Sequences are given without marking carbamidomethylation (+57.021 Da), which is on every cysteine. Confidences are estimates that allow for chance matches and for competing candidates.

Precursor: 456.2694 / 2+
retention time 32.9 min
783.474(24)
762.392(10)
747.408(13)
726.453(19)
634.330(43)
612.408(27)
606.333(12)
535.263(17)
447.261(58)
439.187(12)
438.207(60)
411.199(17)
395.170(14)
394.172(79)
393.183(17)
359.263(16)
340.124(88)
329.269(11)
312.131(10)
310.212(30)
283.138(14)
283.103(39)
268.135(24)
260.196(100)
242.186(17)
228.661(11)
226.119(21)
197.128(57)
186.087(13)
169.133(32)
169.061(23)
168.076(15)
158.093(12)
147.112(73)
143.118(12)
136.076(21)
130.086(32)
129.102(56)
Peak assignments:
- y1 +K, 147.112
- y2 +L, 260.196
- y3 +V, 359.263
- y4^2+ +P, 228.661
- y6 +GV, 612.408
- y7 +N, 726.453
- y8 +G, 783.474
- b2 +QG, 186.087
- y1-H2O, 129.102
- y1-NH3, 130.086
- y2-H2O, 242.186
- b2-H2O, 168.076
- b2-NH3, 169.061
- b3-NH3, 283.103
- b4-NH3, 340.124
- b5-H2O, 438.207
- b5-NH3, 439.187
- b6-H2O, 535.263
- b7-H2O, 634.330
- b8-H2O, 747.408
- a2, 158.093
- prec-H2O^2+, 447.261
- int. VP-CO, 169.133
- int. VP, 197.128
- int. PVL, 310.212
Suggested sequence: QGNGVPVLK
Certainty: near certain
Modifications: none; Molecular formula: C40H70N12O12; Theoretical neutral mass: 910.5236 Da; Share of listed intensity explained: 77%; Backbone bonds with an ion: 7 of 8; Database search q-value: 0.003; Source protein: Complement component C8 beta chain (C8B, P07358); Protein positions: 509-517; Protein's organism: Homo sapiens; Precursor neutral mass: 910.524 Da; Termini: one end was not made by the enzyme

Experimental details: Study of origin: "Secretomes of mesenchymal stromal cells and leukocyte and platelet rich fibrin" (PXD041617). Sample: Homo sapiens. Conditioned media (48 h supplement-free culture or L-PRF), 3 kDa ultrafiltration, BCA assay, 10 µg protein trypsin digested; 0.5 µg peptides on Ultimate 3000 nano-LC with Orbitrap Exploris 480, label-free quantitation. Sample conditions: material: L-PRF conditioned medium; extract: conditioned medium, 3 kDa ultrafiltration. The enzyme used for digestion was trypsin. Acquired with HCD fragmentation.